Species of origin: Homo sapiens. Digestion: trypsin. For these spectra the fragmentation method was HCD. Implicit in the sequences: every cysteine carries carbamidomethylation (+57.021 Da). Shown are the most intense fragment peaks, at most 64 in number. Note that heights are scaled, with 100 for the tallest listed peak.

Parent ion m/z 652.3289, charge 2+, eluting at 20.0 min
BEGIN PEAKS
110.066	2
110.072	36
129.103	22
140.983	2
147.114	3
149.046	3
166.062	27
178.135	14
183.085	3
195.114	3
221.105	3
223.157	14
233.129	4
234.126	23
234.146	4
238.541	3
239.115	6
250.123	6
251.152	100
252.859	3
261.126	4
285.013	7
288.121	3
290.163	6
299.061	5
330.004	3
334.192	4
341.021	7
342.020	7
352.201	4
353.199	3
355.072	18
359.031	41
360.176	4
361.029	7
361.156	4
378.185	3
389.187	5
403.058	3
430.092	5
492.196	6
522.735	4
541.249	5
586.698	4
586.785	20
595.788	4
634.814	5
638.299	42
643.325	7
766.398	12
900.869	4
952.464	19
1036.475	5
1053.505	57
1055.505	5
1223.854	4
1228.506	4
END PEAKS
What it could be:
- LHTGEKPYACK	0.50
- IHTGEKPYACK	0.50
Precursor neutral mass: 1302.643 Da
Ion assignments for the first candidate:
251.152 → b2
1053.505 → y9
638.299 → y5
110.072 → immonium H
129.103 → y1-H2O
586.785 → y10-H2O^2
952.464 → y8
223.157 → a2
766.398 → y6
643.325 → parent-H2O^2
239.115 → int(HT)
492.196 → int(PYAC)
1036.475 → y9-NH3
541.249 → y4
595.788 → y10^2
261.126 → int(PY)
233.129 → int(PY-CO)
361.156 → y3-NH3
334.192 → b3-H2O
352.201 → b3
360.176 → y3-H2O
378.185 → y3
221.105 → int(HT-H2O)
288.121 → int(TGE)
147.114 → y1